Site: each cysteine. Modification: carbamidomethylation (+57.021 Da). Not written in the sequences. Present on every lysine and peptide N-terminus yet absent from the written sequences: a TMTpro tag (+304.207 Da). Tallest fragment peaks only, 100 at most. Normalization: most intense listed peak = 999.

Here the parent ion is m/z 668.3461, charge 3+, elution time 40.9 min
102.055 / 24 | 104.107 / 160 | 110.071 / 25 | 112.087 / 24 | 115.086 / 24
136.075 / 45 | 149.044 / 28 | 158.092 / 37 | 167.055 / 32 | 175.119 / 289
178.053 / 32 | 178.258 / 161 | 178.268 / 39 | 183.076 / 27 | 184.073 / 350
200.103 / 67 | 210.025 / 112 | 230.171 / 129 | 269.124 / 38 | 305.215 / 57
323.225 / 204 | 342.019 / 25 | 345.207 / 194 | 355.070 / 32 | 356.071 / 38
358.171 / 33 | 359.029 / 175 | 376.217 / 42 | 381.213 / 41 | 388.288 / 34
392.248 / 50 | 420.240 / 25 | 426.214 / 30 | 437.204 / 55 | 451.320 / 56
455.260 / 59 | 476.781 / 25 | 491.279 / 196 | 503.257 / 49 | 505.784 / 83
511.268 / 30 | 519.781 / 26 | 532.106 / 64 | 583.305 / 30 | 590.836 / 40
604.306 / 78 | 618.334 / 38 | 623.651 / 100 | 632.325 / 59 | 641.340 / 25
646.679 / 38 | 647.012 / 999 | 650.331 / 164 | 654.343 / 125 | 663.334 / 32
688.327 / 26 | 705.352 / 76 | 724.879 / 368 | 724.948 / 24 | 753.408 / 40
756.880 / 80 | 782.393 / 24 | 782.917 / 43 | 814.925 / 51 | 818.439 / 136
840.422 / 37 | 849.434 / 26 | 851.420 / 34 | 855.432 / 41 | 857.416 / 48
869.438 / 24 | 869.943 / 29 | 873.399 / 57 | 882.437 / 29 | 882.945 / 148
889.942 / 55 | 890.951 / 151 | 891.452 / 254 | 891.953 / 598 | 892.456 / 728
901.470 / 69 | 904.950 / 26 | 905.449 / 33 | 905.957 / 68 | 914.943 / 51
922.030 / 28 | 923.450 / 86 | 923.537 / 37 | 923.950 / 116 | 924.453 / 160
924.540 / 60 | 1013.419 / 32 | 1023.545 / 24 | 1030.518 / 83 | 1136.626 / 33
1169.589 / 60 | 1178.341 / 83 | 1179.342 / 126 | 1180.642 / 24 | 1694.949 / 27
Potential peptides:
1. ADYVREM(+15.99)LTTQAER (prob. 99%)
Formula: C78[13C]7H140N22[15N]2O29S
Theoretical neutral mass: 2002.0114 Da
Cleavages seen: 11 of 13
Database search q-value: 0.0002
Order taken from the database: A1-D2, A12-E13
Peaks accounted for:
- imm(E), 102.055
- imm(R-NH3), 112.087
- imm(Y), 136.075
- y1-NH3, 158.092
- y1, 175.119
- intact tag, 305.215
- y3-NH3, 358.171
- b5++, 455.260
- b2, 491.279
- y4, 503.257
- b6-NH3++, 511.268
- b6++, 519.781
- y5, 604.306
- prec-CH4SO+++, 647.012
- b3, 654.343
- y6-NH3, 688.327
- y6, 705.352
- y12-CH4SO++, 724.879
- b4, 753.408
- y12++, 756.880
- b11++, 814.925
- y7, 818.439
- y8-CH4SO, 901.470
- b13-H2O++, 905.957
- y9-CH4SO, 1030.518

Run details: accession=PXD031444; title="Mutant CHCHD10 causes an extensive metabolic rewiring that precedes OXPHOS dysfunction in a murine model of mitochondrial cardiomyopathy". Sample organism: Mus musculus. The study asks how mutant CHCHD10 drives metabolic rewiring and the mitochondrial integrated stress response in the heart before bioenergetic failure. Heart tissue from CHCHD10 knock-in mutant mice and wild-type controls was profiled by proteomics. Sample conditions: material: heart. The protein sample was treated with trypsin for digestion. Data were collected with HCD fragmentation on Orbitrap Fusion Lumos.